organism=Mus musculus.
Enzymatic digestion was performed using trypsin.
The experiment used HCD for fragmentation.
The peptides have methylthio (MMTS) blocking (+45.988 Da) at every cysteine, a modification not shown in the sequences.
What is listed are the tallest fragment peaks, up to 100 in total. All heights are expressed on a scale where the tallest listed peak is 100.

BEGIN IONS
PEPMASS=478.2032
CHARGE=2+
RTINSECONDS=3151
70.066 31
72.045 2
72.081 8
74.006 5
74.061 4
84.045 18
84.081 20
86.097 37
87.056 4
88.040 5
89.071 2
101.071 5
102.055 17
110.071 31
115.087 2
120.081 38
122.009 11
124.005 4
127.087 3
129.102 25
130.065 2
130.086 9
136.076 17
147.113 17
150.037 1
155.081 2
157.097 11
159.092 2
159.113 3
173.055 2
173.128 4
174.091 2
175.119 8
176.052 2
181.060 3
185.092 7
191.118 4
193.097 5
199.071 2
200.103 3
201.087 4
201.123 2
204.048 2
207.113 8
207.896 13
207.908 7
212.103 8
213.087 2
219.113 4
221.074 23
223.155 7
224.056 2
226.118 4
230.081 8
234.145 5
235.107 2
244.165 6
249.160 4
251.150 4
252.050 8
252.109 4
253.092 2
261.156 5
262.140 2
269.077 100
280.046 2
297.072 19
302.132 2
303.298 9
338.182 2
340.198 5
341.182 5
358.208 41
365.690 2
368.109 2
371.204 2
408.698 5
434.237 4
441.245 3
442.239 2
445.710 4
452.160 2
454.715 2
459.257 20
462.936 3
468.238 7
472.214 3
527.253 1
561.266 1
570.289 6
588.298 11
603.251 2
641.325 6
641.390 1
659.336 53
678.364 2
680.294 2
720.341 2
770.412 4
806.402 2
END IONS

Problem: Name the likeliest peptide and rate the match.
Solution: CFAETPNK
Probability: 99%

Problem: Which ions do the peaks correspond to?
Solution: y1 = 147.113, y2 = 261.156, y3 = 358.208, y4 = 459.257, y5 = 588.298, y6 = 659.336, y7 = 806.402, b2 = 297.072, b3 = 368.109, y1-H2O = 129.102, y1-NH3 = 130.086, y3-H2O = 340.198, y3-NH3 = 341.182, y4-H2O = 441.245, y5-H2O = 570.289, y6-H2O = 641.325, a1 = 122.009, a2 = 269.077, internal FA-CO = 191.118, internal AE = 201.087, internal PN = 212.103, internal FA = 219.113, internal AET = 302.132, imm(P) = 70.066, imm(T) = 74.061, imm(E-H2O) = 84.045, imm(K-NH3) = 84.081, imm(N) = 87.056, imm(E) = 102.055, imm(F) = 120.081

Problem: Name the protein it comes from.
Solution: 116 kDa U5 small nuclear ribonucleoprotein component (Eftud2, O08810), residues 673 to 680.

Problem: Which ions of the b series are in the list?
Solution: b2 and b3.